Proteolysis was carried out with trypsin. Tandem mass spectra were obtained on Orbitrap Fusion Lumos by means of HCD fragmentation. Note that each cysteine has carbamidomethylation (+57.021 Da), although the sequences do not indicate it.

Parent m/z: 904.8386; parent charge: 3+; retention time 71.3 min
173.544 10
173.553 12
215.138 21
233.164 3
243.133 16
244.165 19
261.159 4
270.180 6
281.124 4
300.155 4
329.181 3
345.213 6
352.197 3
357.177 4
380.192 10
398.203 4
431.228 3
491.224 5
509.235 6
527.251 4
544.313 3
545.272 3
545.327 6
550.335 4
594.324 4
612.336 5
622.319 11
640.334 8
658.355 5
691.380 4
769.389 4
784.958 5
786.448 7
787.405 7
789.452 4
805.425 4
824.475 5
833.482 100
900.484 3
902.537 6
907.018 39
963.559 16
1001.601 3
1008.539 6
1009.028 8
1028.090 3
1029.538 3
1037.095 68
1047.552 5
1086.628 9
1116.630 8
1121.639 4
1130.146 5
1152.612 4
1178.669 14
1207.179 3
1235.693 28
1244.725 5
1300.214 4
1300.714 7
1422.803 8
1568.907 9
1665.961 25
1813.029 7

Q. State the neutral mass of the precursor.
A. 2711.494 Da, from (m/z − 1.00728) × 3.

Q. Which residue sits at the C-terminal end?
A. K, lysine.

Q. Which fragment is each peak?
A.
ion	m/z
y2+	244.17
y3+	345.21
y5+	545.33
y7+	789.45
y8+	902.54
y9+	1001.60
y10+	1116.63
y11+	1244.73
y14+	1568.91
y14++	784.96
y15+	1665.96
y15++	833.48
y16+	1813.03
y16++	907.02
y17++	963.56
y18++	1037.10
y19++	1086.63
y20++	1130.15
y21++	1178.67
y22++	1207.18
y23++	1235.69
y24++	1300.21
b2+	243.13
b3+	300.16
b4+	357.18
b7+	640.33
b8+	787.41
b9+	900.48
b10+	1047.55
y15-H2O++	824.48
y18-H2O++	1028.09
y20-NH3++	1121.64
b7-H2O+	622.32
b8-H2O+	769.39
b10-H2O+	1029.54
a2+	215.14
a4+	329.18
a7+	612.34
int(FI-CO)	233.16
int(FI)	261.16
int(PSVF)	431.23
int(PSVFI)	544.31
int(PPNIK)	550.34
int(PSVFIF)	691.38
y24++ isotope	1300.71

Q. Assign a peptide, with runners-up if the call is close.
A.
1. LEGGPSVFIFPPNIKDVLMISLTPK - 0.99